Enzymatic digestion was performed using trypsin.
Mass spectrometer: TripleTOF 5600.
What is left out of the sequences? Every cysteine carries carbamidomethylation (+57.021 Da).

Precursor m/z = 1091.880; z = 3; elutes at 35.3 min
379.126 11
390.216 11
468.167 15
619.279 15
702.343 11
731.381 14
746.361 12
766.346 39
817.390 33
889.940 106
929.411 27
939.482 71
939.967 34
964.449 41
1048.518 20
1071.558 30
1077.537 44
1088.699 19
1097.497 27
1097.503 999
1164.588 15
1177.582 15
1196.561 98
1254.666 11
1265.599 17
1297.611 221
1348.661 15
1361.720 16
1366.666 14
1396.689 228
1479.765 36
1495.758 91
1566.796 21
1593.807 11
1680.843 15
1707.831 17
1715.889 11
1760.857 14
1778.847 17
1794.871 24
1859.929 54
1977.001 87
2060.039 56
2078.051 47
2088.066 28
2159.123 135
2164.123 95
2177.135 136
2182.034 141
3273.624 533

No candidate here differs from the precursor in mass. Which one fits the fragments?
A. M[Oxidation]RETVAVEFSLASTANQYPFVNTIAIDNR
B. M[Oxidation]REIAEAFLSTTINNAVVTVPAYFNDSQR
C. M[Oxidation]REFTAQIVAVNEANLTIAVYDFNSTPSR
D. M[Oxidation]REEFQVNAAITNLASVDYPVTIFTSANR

Answer: B

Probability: 99%
Fragment ions: 390.216 y3 | 619.279 y5 | 731.381 b13-H2O 2+ | 746.361 b6 | 766.346 y6 | 817.390 b7 | 889.940 b16 2+ | 929.411 y7 | 939.482 b17 2+ | 964.449 b8 | 1077.537 b9 | 1097.503 y9 | 1164.588 b10 | 1196.561 y10 | 1254.666 b23 2+ | 1265.599 b11 | 1297.611 y11 | 1348.661 b12-H2O | 1366.666 b12 | 1396.689 y12 | 1479.765 b13 | 1495.758 y13 | 1566.796 y14 | 1593.807 b14 | 1680.843 y15 | 1707.831 b15 | 1760.857 b16-H2O | 1778.847 b16 | 1794.871 y16 | 1859.929 b17-H2O | 1977.001 b18 | 2060.039 b19-H2O | 2078.051 b19 | 2159.123 b20-H2O | 2177.135 b20 | 3273.624 prec